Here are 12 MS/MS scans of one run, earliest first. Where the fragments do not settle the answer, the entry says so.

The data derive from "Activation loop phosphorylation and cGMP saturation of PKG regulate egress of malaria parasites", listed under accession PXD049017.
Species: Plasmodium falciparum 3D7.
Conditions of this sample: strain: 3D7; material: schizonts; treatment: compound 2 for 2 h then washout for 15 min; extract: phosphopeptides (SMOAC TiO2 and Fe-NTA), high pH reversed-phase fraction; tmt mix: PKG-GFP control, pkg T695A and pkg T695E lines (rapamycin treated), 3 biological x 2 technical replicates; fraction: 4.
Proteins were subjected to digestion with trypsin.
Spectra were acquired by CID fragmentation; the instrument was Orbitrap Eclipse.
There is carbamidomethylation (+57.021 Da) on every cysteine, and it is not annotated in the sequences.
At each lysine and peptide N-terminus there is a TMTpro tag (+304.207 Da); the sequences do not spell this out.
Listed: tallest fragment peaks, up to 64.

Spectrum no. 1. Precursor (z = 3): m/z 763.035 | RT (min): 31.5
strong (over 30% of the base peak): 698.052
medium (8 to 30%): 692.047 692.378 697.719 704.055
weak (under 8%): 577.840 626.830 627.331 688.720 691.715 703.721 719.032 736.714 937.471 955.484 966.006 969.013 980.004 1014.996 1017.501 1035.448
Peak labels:
626.830: y7^2+
1035.448: b5
577.840: y7-H3PO4^2+
937.471: b5-H3PO4
627.331: y7^2+ isotope
Best candidate: RYS[Phospho]EDS[Phospho]RINNHK (55%) / RY[Phospho]SEDS[Phospho]RINNHK (5%)

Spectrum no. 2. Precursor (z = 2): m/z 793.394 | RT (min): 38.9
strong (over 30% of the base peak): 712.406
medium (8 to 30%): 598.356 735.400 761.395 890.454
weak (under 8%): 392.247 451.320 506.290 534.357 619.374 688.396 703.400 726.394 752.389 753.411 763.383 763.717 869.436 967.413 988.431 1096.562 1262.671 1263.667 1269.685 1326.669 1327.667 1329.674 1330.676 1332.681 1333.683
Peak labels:
451.320: y1
598.356: y2
967.413: y5
392.247: b1
506.290: b2
619.374: b3
988.431: b6
534.357: y2-CH4SO
869.436: y5-H3PO4
1096.562: y7-H3PO4
688.396: b4-H3PO4
890.454: b6-H3PO4
761.395: prec-CH4SO^2+
Best candidate: SNIS[Phospho]SDM[Oxidation]K (80%) / SNISS[Phospho]DM[Oxidation]K (20%)

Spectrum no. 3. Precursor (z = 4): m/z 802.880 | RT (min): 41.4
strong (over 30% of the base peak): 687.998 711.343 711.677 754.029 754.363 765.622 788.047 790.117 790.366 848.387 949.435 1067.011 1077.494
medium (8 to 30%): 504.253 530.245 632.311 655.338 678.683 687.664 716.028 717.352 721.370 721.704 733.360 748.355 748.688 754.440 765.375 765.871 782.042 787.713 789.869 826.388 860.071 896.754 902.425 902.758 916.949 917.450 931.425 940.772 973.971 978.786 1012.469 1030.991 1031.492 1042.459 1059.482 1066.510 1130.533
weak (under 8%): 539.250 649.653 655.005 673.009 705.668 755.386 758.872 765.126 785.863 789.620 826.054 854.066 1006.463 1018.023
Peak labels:
504.253: y4
632.311: y5
733.360: y6
848.387: y7
949.435: y8
1077.494: y9
539.250: y9^2+
916.949: b13^2+
973.971: b14^2+
649.653: b14^3+
1030.991: b15^2+
687.664: b15^3+
1066.510: b16^2+
711.343: b16^3+
1130.533: b17^2+
754.029: b17^3+
787.713: b18^3+
826.054: b19^3+
902.425: b21^3+
931.425: y8-H2O
1059.482: y9-H2O
530.245: y9-H2O^2+
1006.463: b6-H2O
687.998: b15^3+ isotope
711.677: b16^3+ isotope
754.363: b17^3+ isotope
788.047: b18^3+ isotope
826.388: b19^3+ isotope
902.758: b21^3+ isotope
917.450: b13^2+ isotope
1031.492: b15^2+ isotope
1067.011: b16^2+ isotope
Best candidate: STS[Phospho]HINLHNTTEINNAQTDTQNNTR (45%) / S[Phospho]TSHINLHNTTEINNAQTDTQNNTR (25%) / ST[Phospho]SHINLHNTTEINNAQTDTQNNTR (15%)

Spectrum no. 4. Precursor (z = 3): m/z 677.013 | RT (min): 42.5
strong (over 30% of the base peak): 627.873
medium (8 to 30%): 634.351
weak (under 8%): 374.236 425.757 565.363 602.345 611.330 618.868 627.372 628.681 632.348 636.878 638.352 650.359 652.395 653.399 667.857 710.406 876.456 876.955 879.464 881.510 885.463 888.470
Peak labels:
565.363: y2
425.757: y4^2+
710.406: b3
611.330: y8-H3PO4^2+
Best candidate: YIENTSS[Phospho]ERNK (40%) / YIENTS[Phospho]SERNK (25%) / YIENT[Phospho]SSERNK (20%)

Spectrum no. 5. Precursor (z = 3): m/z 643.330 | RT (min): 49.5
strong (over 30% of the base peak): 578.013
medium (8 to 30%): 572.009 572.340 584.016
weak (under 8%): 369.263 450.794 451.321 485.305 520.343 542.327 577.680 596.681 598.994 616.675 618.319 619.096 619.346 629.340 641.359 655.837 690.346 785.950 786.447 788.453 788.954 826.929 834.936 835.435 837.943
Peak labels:
451.321: y1
618.319: y2
369.263: b1^2+
450.794: b2^2+
655.837: b5^2+
520.343: y2-H3PO4
485.305: b3-H3PO4^2+
542.327: b4-H3PO4^2+
690.346: b6-H3PO4^2+
Best candidate: KYS[Phospho]NES[Phospho]K (90%)
PTMs: phosphorylation on S3 and phosphorylation on S6
Chemical formula: C60[13C]21H135N13[15N]6O29P2
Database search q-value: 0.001

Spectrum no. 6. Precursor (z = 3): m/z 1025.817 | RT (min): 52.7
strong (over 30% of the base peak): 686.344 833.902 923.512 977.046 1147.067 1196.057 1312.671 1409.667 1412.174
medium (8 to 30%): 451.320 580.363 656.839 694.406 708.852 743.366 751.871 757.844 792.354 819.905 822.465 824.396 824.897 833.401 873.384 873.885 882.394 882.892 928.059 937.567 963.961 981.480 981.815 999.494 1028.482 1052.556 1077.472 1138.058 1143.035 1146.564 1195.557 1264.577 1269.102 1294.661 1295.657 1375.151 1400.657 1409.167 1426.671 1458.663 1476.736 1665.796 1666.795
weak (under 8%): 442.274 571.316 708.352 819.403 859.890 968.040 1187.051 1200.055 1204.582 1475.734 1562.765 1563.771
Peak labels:
451.320: y1
580.363: y2
694.406: y3
822.465: y4
923.512: y5
1052.556: y6
1312.671: y8
656.839: y8^2+
1475.734: y9
1562.765: y10
1195.557: y16^2+
442.274: b1
571.316: b2
686.344: b3
882.394: b11^2+
1294.661: y8-H2O
1295.657: y8-NH3
1146.564: y16-H3PO4^2+
1187.051: y16-NH3^2+
708.352: b9-H3PO4^2+
751.871: b10-H3PO4^2+
1665.796: b11-H3PO4
833.401: b11-H3PO4^2+
873.384: b11-H2O^2+
708.852: b9-H3PO4^2+ isotope
833.902: b11-H3PO4^2+ isotope
873.885: b11-H2O^2+ isotope
882.892: b11^2+ isotope
1476.736: y9 isotope
1563.771: y10 isotope
1666.795: b11-H3PO4 isotope
Best candidate: HEDVRS[Phospho]YQNSYPYETQNEK (90%) / HEDVRSYQNS[Phospho]YPYETQNEK (10%)
PTMs: phosphorylation on S6
Chemical formula: C118[13C]14H198N31[15N]4O47P
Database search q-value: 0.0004

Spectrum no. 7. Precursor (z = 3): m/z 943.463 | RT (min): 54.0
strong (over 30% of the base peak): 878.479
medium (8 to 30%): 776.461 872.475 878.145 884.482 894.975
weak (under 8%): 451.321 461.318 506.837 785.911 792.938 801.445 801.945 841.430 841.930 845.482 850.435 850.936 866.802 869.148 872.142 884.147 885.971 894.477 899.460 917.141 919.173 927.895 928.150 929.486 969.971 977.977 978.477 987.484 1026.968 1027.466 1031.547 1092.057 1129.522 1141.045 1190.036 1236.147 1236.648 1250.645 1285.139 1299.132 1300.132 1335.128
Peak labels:
451.321: y1
506.837: y3^2+
785.911: y7^2+
850.435: y8^2+
1026.968: y11^2+
461.318: b1
776.461: b4
1129.522: b7
801.445: y8-H3PO4^2+
841.430: y8-H2O^2+
841.930: y8-NH3^2+
894.477: y10-H3PO4^2+
977.977: y11-H3PO4^2+
845.482: b5-H3PO4
1031.547: b7-H3PO4
801.945: y8-H3PO4^2+ isotope
850.936: y8^2+ isotope
978.477: y11-H3PO4^2+ isotope
1027.466: y11^2+ isotope
Best candidate: RISDS[Phospho]ADEYNNS[Phospho]EKK (85%)
PTMs: phosphorylation on S5 and phosphorylation on S12
Chemical formula: C95[13C]21H191N25[15N]6O45P2
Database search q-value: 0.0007

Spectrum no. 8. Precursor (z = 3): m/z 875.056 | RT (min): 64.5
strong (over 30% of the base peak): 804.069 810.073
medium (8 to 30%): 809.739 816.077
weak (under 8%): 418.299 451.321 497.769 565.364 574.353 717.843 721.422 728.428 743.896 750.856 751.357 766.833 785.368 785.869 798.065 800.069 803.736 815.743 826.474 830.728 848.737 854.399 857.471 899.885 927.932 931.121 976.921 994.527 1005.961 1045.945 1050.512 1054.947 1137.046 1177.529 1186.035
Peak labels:
451.321: y1
565.364: y2
728.428: y3
857.471: y4
994.527: y5
497.769: y5^2+
750.856: y9^2+
418.299: b1
785.368: y10-H3PO4^2+
574.353: b3-H3PO4
721.422: b4-H3PO4
751.357: y9^2+ isotope
785.869: y10-H3PO4^2+ isotope
Best candidate: ISS[Phospho]FHS[Phospho]NNYDHEYNK (45%) / IS[Phospho]SFHS[Phospho]NNYDHEYNK (45%)

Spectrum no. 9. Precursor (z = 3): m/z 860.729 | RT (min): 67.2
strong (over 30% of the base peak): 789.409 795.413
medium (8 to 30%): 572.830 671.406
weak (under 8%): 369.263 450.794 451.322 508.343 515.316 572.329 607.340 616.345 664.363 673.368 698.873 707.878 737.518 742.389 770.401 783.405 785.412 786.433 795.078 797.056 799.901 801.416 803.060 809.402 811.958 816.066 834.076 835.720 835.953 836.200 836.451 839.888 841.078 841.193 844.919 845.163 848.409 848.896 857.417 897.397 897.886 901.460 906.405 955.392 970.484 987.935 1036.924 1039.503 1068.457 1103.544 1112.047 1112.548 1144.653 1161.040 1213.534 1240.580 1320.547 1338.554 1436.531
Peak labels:
508.343: y2
671.406: y3
786.433: y4
901.460: y5
1068.457: y6
1436.531: y9
737.518: b1
369.263: b1^2+
450.794: b2^2+
515.316: b3^2+
1144.653: b4
572.830: b4^2+
616.345: b5^2+
673.368: b6^2+
897.886: b9^2+
955.392: b10^2+
1036.924: b11^2+
970.484: y6-H3PO4
1338.554: y9-H3PO4
607.340: b5-H2O^2+
664.363: b6-H2O^2+
707.878: b7-H3PO4^2+
848.896: b9-H3PO4^2+
906.405: b10-H3PO4^2+
987.935: b11-H3PO4^2+
Best candidate: KYEDSNS[Phospho]S[Phospho]DDYKG (55%) / KYEDS[Phospho]NSS[Phospho]DDYKG (45%)

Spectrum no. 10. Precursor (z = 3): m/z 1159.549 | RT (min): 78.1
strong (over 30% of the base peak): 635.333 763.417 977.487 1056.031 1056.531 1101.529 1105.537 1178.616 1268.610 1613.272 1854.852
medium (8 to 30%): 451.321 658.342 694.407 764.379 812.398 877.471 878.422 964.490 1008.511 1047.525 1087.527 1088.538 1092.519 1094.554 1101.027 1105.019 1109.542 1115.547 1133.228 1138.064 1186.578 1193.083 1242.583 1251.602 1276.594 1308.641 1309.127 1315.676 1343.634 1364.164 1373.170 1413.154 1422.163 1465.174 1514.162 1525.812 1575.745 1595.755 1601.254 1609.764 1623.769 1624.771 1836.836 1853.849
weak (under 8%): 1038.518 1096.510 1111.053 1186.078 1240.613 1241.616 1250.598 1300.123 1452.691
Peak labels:
451.321: y1
694.407: y3
1276.594: y8
812.398: y11^2+
1105.019: y17^2+
1300.123: y20^2+
635.333: b3
764.379: b4
878.422: b5
977.487: b6
1105.537: b7
1268.610: b8
1452.691: b10
1623.769: b12
1853.849: b14
1101.027: b17^2+
1186.078: b19^2+
1251.602: b20^2+
877.471: y5-H3PO4
1008.511: y6-H3PO4
1178.616: y8-H3PO4
1315.676: y9-H3PO4
658.342: y9-H3PO4^2+
1525.812: y11-H3PO4
1056.031: y17-H3PO4^2+
1096.510: y17-NH3^2+
1413.154: y22-NH3^2+
1087.527: b7-H2O
1836.836: b14-NH3
1092.519: b17-NH3^2+
1240.613: a8
1595.755: a12
1056.531: y17-H3PO4^2+ isotope
1088.538: b7-H2O isotope
1101.529: b17^2+ isotope
1241.616: a8 isotope
1624.771: b12 isotope
1854.852: b14 isotope
Best candidate: TNDENVQYPSGNTEPIHGIMNS[Phospho]NEK (99%)
PTMs: phosphorylation on S22
Chemical formula: C131[13C]14H229N36[15N]4O54PS
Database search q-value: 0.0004

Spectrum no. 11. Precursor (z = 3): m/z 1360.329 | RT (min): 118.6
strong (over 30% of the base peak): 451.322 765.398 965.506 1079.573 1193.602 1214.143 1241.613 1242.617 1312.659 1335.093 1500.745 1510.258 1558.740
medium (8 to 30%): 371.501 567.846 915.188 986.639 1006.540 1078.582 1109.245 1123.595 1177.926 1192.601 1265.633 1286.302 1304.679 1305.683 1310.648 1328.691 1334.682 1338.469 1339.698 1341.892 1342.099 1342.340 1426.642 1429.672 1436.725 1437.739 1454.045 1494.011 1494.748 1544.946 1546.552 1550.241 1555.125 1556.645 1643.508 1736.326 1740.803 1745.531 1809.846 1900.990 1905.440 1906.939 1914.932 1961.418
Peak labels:
451.322: y1
965.506: y5
1241.613: y7
765.398: b4
1006.540: b6
1192.601: b8
1305.683: b9
1436.725: b10
1078.582: b14^2+
1242.617: y7 isotope
1437.739: b10 isotope
Best candidate: ETTEIQGEIMGETKSS[Phospho]IEADFEPQECK (45%) / ETTEIQGEIMGETKS[Phospho]SIEADFEPQECK (35%) / ETTEIQGEIMGET[Phospho]KSSIEADFEPQECK (10%)

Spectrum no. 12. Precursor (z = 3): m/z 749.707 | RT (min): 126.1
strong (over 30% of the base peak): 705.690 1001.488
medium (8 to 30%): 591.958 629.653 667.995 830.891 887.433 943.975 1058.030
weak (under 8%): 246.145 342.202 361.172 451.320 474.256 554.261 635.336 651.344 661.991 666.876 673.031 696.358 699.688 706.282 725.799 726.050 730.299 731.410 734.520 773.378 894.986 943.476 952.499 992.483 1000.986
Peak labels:
246.145: y2
361.172: y3
474.256: y4
651.344: b5^2+
773.378: b7^2+
830.891: b8^2+
887.433: b9^2+
943.975: b10^2+
1001.488: b11^2+
1058.030: b12^2+
666.876: b6-H3PO4^2+
894.986: b10-H3PO4^2+
952.499: b11-H3PO4^2+
992.483: b11-H2O^2+
342.202: internal-DLL
Best candidate: KSS[Phospho]FYEDDLLDIN (60%) / KS[Phospho]SFYEDDLLDIN (40%)